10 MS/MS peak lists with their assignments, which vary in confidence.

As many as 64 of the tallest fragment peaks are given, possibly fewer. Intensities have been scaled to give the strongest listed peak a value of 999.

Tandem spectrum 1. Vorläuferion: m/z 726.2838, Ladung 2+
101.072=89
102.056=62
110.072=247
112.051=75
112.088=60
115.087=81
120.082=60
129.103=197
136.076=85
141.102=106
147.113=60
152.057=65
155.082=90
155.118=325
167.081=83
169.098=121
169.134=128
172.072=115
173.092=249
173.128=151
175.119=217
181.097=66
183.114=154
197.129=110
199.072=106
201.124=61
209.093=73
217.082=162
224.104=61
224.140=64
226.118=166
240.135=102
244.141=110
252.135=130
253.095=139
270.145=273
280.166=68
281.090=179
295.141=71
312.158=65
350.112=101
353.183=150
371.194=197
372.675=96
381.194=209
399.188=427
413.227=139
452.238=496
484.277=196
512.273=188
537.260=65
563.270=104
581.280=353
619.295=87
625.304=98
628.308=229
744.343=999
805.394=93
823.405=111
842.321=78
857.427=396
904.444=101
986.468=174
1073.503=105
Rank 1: S(+79.97)LSEIYEAHS(+79.97)R
Posterior probability: 95%
Calculated monoisotopic mass: 1450.5531 Da
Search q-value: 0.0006
Observed mass: 1450.553 Da
Peak assignments:
- 102.06: E immonium
- 110.07: H immonium
- 112.09: R-NH3 immonium
- 136.08: Y immonium
- 173.13: int(LS-CO)
- 175.12: y1+
- 183.11: b2-H3PO4+
- 199.07: int(SE-H2O)
- 201.12: int(LS)
- 217.08: int(SE)
- 244.14: y2-H3PO4+
- 253.10: a2+
- 270.15: b3-H3PO4+
- 281.09: b2+
- 350.11: b3-H2O+
- 372.68: y6-H3PO4++
- 381.19: y3-H3PO4+
- 399.19: b4-H3PO4+
- 452.24: y4-H3PO4+
- 512.27: b5-H3PO4+
- 537.26: y9-H3PO4++
- 581.28: y5-H3PO4+
- 744.34: y6-H3PO4+
- 842.32: y6+
- 857.43: y7-H3PO4+
- 986.47: y8-H3PO4+
- 1073.50: y9-H3PO4+

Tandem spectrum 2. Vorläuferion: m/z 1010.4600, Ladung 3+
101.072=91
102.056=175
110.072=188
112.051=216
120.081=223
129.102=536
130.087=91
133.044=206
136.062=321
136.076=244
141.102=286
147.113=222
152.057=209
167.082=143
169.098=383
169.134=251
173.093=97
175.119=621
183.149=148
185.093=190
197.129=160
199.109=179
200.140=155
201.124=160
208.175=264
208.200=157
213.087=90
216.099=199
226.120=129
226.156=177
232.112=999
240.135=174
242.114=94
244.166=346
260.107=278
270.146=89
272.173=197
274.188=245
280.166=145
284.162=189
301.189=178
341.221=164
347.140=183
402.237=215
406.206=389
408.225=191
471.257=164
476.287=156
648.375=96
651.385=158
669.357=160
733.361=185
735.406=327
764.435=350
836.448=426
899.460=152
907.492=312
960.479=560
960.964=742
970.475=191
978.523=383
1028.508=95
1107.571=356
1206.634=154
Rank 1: AKEAAPTPVTS(+79.97)EDSETEVEAATSTASLTR
Posterior probability: 25%
Other candidates: AKEAAPTPVT(+79.97)SEDSETEVEAATSTASLTR, probability 20%; AKEAAPTPVTSEDS(+79.97)ETEVEAATSTASLTR, probability 20%; AKEAAPT(+79.97)PVTSEDSETEVEAATSTASLTR, probability 15%; something unlisted, probability 20%
Observed mass: 3028.358 Da
Peak assignments (best match):
- 102.06: E immonium
- 175.12: y1+
- 200.14: b2+
- 240.14: int(AAP)
- 270.15: int(APT)
- 301.19: a3+
- 471.26: b5+
- 476.29: y4+
- 648.38: y6+
- 669.36: b7+
- 735.41: y7+
- 836.45: y8+
- 907.49: y9+
- 978.52: y10+
- 1107.57: y11+
- 1206.63: y12+

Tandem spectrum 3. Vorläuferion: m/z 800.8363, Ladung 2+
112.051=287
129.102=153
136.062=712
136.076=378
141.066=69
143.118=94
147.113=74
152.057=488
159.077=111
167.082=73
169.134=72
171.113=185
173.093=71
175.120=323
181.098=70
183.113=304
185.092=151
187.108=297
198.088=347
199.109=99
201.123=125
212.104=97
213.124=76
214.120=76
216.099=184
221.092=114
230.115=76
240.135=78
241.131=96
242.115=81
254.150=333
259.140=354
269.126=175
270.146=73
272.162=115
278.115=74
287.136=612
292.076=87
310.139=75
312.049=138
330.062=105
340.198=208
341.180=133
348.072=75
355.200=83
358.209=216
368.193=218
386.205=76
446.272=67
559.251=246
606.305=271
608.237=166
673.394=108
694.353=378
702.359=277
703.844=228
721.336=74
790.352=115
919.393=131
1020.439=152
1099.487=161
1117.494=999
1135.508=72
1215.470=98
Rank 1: GTGAVPTES(+79.97)DC(+57.02)GTLR
Posterior probability: 95%
Calculated monoisotopic mass: 1599.6600 Da
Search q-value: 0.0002
Observed mass: 1599.658 Da
Peak assignments:
- 141.07: b2-H2O+
- 159.08: b2+
- 175.12: y1+
- 198.09: b3-H2O+
- 212.10: int(TGA-H2O)
- 216.10: b3+
- 230.12: int(TGA)
- 254.15: int(GTL-H2O)
- 259.14: a4+
- 269.13: b4-H2O+
- 272.16: int(GTL)
- 287.14: b4+
- 358.21: a5+
- 368.19: b5-H2O+
- 386.21: b5+
- 446.27: y4+
- 559.25: y10-H3PO4++
- 606.31: y5+
- 608.24: y10++
- 721.34: y6+
- 790.35: y7-H3PO4+
- 919.39: y8-H3PO4+
- 1020.44: y9-H3PO4+
- 1117.49: y10-H3PO4+
- 1215.47: y10+

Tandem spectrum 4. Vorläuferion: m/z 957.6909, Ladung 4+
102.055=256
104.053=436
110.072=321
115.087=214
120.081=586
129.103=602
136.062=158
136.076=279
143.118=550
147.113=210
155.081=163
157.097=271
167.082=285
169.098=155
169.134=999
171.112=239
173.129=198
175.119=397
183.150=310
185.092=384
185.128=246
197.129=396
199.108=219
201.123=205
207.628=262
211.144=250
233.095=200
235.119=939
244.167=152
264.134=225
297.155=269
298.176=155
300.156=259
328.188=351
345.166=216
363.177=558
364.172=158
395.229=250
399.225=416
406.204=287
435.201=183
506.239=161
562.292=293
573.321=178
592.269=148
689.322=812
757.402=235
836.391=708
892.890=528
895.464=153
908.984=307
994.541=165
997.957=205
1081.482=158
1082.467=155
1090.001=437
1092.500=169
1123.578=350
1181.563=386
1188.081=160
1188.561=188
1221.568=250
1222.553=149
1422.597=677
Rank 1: S(+79.97)LNVVRDEVEMTPVPSPLPHQPNEMDFPGEGSSR
Posterior probability: 90%
Calculated monoisotopic mass: 3826.7332 Da
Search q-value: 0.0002
Observed mass: 3826.734 Da
Peak assignments:
- 102.06: E immonium
- 104.05: M immonium
- 110.07: H immonium
- 120.08: F immonium
- 175.12: y1+
- 297.16: b3-H3PO4+
- 298.18: int(TPV)
- 345.17: y7++
- 363.18: int(PHQ)
- 395.23: int(TPVP)
- 406.20: y4+
- 562.29: b10-H3PO4++
- 592.27: y6+
- 689.32: y7+
- 836.39: y8+
- 892.89: y16++
- 895.46: b8-H3PO4+
- 994.54: b9-H3PO4+
- 997.96: y18++
- 1081.48: y20-NH3++
- 1082.47: y10+
- 1090.00: y20++
- 1092.50: b9+
- 1123.58: b10-H3PO4+
- 1221.57: b10+
- 1422.60: y13+

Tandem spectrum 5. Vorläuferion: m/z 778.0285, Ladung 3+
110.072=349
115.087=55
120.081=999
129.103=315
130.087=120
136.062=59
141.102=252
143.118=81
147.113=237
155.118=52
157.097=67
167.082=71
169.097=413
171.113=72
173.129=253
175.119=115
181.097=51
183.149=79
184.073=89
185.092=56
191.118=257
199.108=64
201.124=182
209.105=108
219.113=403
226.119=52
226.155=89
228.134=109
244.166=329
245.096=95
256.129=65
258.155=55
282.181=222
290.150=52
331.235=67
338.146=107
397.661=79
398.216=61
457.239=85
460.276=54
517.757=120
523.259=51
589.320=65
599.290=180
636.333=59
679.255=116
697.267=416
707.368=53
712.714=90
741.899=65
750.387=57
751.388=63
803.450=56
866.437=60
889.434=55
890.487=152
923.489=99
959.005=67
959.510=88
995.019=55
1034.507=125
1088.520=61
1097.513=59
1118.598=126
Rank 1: RTS(+79.97)ASNPM(+15.99)SSVDLSTIEEALK
Posterior probability: 80%
Other candidates: RTSAS(+79.97)NPM(+15.99)SSVDLSTIEEALK, probability 10%; RT(+79.97)SASNPM(+15.99)SSVDLSTIEEALK, probability 10%
Observed mass: 2331.064 Da
Peak assignments (best match):
- 129.10: y1-H2O+
- 130.09: y1-NH3+
- 147.11: y1+
- 258.16: b2+
- 331.24: y3+
- 397.66: b7++
- 398.22: b4-H3PO4+
- 460.28: y4+
- 589.32: y5+
- 599.29: b6-H3PO4+
- 679.26: b6-H2O+
- 697.27: b6+
- 803.45: y7+
- 866.44: y16-H2O++
- 890.49: y8+
- 1118.60: y10+

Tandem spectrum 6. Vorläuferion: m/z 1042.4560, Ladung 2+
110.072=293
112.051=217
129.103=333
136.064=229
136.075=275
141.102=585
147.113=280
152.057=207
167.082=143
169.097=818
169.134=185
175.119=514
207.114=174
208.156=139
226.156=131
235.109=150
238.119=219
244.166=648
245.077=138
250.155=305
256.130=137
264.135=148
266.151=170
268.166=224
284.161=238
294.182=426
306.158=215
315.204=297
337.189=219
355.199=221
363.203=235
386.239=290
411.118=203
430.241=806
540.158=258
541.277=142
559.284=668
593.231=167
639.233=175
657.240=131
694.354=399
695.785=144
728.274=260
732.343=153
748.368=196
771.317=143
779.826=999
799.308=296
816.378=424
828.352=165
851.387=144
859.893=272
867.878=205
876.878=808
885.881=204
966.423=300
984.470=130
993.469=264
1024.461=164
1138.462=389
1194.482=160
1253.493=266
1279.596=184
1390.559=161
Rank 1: APVSPAS(+79.97)DGGSSSRPGAGGDFK
Posterior probability: 85%
Other candidates: something unlisted, probability 15%
Calculated monoisotopic mass: 2082.9008 Da
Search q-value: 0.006
Observed mass: 2082.897 Da
Peak assignments:
- 129.10: y1-H2O+
- 141.10: a2+
- 147.11: y1+
- 169.10: b2+
- 238.12: int(SPA-H2O)
- 250.16: b3-H2O+
- 256.13: int(SPA)
- 266.15: int(PVS-H2O)
- 268.17: b3+
- 284.16: int(PVS)
- 294.18: y2+
- 337.19: b4-H2O+
- 355.20: b4+
- 732.34: b17-H3PO4++
- 748.37: y8+
- 816.38: y18-H3PO4++
- 859.89: y19-H3PO4++
- 993.47: precursor-H3PO4++
- 1279.60: y14+

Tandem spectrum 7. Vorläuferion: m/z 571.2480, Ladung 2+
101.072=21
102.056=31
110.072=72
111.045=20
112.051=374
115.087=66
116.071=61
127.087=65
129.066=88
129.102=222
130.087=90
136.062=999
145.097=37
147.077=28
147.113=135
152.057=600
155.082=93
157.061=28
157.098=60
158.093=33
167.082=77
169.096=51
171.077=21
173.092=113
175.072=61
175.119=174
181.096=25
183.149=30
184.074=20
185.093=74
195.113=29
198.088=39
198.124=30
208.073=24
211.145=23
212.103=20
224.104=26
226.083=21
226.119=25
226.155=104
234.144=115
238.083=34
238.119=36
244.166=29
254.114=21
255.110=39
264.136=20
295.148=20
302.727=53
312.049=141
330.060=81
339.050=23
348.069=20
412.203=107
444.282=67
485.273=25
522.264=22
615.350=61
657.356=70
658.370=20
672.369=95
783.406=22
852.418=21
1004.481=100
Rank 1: SSS(+79.97)QGGNPLSK
Posterior probability: 80%
Other candidates: S(+79.97)SSQGGNPLSK, probability 5%; something unlisted, probability 15%
Observed mass: 1140.481 Da
Peak assignments (best match):
- 101.07: Q immonium
- 129.10: y1-H2O+
- 130.09: y1-NH3+
- 147.08: a2+
- 147.11: y1+
- 157.06: b2-H2O+
- 175.07: b2+
- 234.14: y2+
- 444.28: y4+
- 522.26: precursor-H3PO4++
- 615.35: y6+
- 672.37: y7+
- 783.41: y8-NH3+

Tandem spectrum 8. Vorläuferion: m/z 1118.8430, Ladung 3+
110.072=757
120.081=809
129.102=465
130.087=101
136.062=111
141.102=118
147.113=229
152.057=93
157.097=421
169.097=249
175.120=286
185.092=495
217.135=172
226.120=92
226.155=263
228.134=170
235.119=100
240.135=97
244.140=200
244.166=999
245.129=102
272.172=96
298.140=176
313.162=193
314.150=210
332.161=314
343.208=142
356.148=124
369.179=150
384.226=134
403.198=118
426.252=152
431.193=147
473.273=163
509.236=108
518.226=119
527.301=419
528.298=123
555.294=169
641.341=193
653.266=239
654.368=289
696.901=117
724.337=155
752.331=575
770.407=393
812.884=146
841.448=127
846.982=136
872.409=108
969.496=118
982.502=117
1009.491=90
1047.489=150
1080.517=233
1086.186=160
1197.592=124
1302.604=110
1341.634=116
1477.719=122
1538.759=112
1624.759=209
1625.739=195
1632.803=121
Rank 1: RSS(+79.97)LEVPEEAGSAISHPADGNSNGAAPAEAGTPK
Posterior probability: 65%
Other candidates: RS(+79.97)SLEVPEEAGSAISHPADGNSNGAAPAEAGTPK, probability 20%
Observed mass: 3353.507 Da
Peak assignments (best match):
- 110.07: H immonium
- 129.10: y1-H2O+
- 130.09: y1-NH3+
- 141.10: int(PA-CO)
- 147.11: y1+
- 169.10: int(PA)
- 226.16: y2-H2O+
- 228.13: y5-H2O++
- 235.12: int(HP)
- 240.14: int(AAP)
- 244.14: b2+
- 244.17: y2+
- 298.14: int(PAE)
- 313.16: b3-H3PO4+
- 356.15: int(PEE)
- 369.18: int(APAE)
- 384.23: y4-H2O+
- 426.25: b4-H3PO4+
- 473.27: y5+
- 555.29: b5-H3PO4+
- 653.27: b5+
- 724.34: a6+
- 752.33: b6+
- 770.41: y8+
- 812.88: y18++
- 841.45: y9+
- 872.41: y19-H2O++
- 969.50: y11+
- 1009.49: b9-H3PO4+
- 1086.19: precursor-H3PO4+++
- 1341.63: y15+
- 1624.76: y18+
- 1632.80: b16-H3PO4+

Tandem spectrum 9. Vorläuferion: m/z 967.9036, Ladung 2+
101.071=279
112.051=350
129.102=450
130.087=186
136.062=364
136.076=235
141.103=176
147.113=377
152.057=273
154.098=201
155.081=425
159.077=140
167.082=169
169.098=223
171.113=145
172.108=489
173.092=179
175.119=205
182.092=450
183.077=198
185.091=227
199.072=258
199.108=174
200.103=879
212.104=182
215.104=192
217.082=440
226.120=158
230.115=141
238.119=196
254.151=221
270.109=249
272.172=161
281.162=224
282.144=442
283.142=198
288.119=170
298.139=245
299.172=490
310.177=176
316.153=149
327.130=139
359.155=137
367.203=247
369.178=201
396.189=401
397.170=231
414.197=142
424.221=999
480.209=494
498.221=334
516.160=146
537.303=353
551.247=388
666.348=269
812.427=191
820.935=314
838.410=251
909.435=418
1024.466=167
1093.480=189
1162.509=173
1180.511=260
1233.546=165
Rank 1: QAVDTAAS(+79.97)SDAGDEIGGYK
Posterior probability: 55%
Other candidates: QAVDTAASS(+79.97)DAGDEIGGYK, probability 45%
Observed mass: 1933.793 Da
Peak assignments (best match):
- 101.07: a1+
- 129.10: y1-H2O+
- 130.09: y1-NH3+
- 136.08: Y immonium
- 147.11: y1+
- 155.08: int(TA-H2O)
- 171.11: int(AV)
- 172.11: a2+
- 173.09: int(TA)
- 182.09: b2-H2O+
- 183.08: b2-NH3+
- 199.07: int(DT-H2O)
- 200.10: b2+
- 215.10: int(VD)
- 217.08: int(DT)
- 270.11: int(DTA-H2O)
- 281.16: b3-H2O+
- 282.14: b3-NH3+
- 288.12: int(DTA)
- 298.14: int(VDT-H2O)
- 299.17: b3+
- 310.18: y2+
- 316.15: int(VDT)
- 359.16: int(DTAA)
- 367.20: y3+
- 396.19: b4-H2O+
- 397.17: b4-NH3+
- 414.20: b4+
- 424.22: y4+
- 498.22: b5-NH3+
- 537.30: y5+
- 666.35: y6+
- 838.41: y8+
- 909.44: y9+
- 1024.47: y10+
- 1093.48: y11-H2O+
- 1180.51: y12-H3PO4+

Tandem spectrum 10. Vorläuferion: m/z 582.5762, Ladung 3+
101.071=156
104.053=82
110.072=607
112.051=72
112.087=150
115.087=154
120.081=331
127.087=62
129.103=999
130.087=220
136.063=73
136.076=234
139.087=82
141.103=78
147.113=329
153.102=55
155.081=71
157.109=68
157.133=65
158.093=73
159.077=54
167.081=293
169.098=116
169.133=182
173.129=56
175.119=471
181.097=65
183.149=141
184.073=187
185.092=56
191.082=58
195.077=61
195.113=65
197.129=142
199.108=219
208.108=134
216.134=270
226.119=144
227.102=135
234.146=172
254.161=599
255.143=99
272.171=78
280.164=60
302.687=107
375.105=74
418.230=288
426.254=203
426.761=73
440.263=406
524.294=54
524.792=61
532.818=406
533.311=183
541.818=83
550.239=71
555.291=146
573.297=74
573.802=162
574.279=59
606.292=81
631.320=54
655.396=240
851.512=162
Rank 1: RPSM(+15.99)YGNHT(+79.97)GMPSSK
Posterior probability: 50%
Other candidates: RPS(+79.97)M(+15.99)YGNHTGMPSSK, probability 25%; RPSM(+15.99)Y(+79.97)GNHTGMPSSK, probability 10%
Observed mass: 1744.707 Da
Peak assignments (best match):
- 104.05: M immonium
- 110.07: H immonium
- 112.09: R-NH3 immonium
- 129.10: y1-H2O+
- 130.09: y1-NH3+
- 136.08: Y immonium
- 147.11: y1+
- 216.13: y2-H2O+
- 234.15: y2+
- 254.16: b2+
- 418.23: y4+
- 550.24: b10-H3PO4++
- 606.29: y6+

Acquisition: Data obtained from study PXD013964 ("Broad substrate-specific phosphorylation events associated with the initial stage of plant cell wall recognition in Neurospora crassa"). The sample was obtained from Neurospora crassa. Enzyme: trypsin. The instrument in this experiment was Q Exactive.